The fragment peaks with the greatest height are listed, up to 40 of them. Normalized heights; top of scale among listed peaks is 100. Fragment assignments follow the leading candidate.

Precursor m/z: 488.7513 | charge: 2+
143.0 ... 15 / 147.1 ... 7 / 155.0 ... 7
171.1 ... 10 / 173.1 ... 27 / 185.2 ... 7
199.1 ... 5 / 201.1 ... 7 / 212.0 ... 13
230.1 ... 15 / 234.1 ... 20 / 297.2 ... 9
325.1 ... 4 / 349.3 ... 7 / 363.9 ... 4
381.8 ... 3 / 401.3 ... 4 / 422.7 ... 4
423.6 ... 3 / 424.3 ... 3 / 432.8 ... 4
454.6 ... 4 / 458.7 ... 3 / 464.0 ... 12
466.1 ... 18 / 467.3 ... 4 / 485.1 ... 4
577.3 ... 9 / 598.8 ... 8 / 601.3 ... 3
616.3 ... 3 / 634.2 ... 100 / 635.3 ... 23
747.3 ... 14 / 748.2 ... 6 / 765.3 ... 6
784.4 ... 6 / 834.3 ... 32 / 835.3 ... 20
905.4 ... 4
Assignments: 147.1 = y1 +K | 234.1 = y2 +S | 349.3 = y3 +D | 464.0 = y4 +D | 577.3 = y5 +L | 634.2 = y6 +G | 747.3 = y7 +I | 834.3 = y8 +S | 905.4 = y9 +A | 143.0 = b2 +AA | 230.1 = b3 +S | 616.3 = y6-H2O | 212.0 = b3-H2O | 325.1 = b4-H2O | 635.3 = y6 isotope | 748.2 = y7 isotope | 835.3 = y8 isotope
Candidate sequences:
#1 AASIGLDDSK [0.99]
Modifications: none
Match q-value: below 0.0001
From protein: Amino acid carrier protein (agcS, D6GQT9)
Precursor neutral mass: 975.488 Da

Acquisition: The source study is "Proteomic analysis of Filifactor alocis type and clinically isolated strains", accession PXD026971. Sample source (organism): Filifactor alocis. The sample: material: cells; medium: fastidious anaerobe agar; time: 3 days; extract: tryptic digest (PreOmics iST). Enzyme used for proteolysis: trypsin. Instrument: Orbitrap Fusion, HCD. Low-resolution MS/MS; allow 0.5 m/z on fragment masses.